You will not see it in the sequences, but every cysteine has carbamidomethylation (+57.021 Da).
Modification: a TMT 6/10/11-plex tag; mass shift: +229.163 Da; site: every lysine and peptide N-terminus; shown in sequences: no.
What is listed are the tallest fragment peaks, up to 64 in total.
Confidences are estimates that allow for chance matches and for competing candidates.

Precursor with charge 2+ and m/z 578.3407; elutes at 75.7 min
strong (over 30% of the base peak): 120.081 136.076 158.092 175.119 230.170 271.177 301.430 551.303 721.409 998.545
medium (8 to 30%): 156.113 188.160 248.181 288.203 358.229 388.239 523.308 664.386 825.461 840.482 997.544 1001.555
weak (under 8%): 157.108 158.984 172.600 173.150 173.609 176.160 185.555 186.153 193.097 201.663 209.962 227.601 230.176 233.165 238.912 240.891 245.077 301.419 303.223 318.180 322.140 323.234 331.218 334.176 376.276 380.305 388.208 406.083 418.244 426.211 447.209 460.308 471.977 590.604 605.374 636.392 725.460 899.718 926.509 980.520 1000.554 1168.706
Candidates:
1) TGYLGFLR (confidence 0.99)
Modifications: only the fixed ones; Chemical formula: C52[13C]4H87N12[15N]O13; Bonds covered: 7 of 7; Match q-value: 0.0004; Precursor neutral mass: 1154.667 Da
Peak annotations: 120.081 -> Imm-F; 175.119 -> y1; 230.170 -> whole tag; 721.409 -> b5; 551.303 -> b3; 158.092 -> y1-NH3; 136.076 -> Imm-Y; 271.177 -> y2-NH3; 664.386 -> b4; 523.308 -> a3; 288.203 -> y2; 388.239 -> b2; 825.461 -> y7; 318.180 -> LGF internal; 157.108 -> y1-H2O; 331.218 -> b1; 303.223 -> a1; 605.374 -> y5; 334.176 -> GYL internal; 636.392 -> a4; 418.244 -> y3-NH3

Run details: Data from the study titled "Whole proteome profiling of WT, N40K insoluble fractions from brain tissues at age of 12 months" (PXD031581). Species sampled: Mus musculus. Conditions of this sample: run type: fraction series; material: hippocampus; time: 12 months of age; extract: RIPA-insoluble fraction (8 M urea, 2% SDS); tmt mix: wild type and N40K transgenic; fraction: 29. Peptides were produced with trypsin as the protease. The measurements used Q Exactive HF as the mass spectrometer and HCD for fragmentation.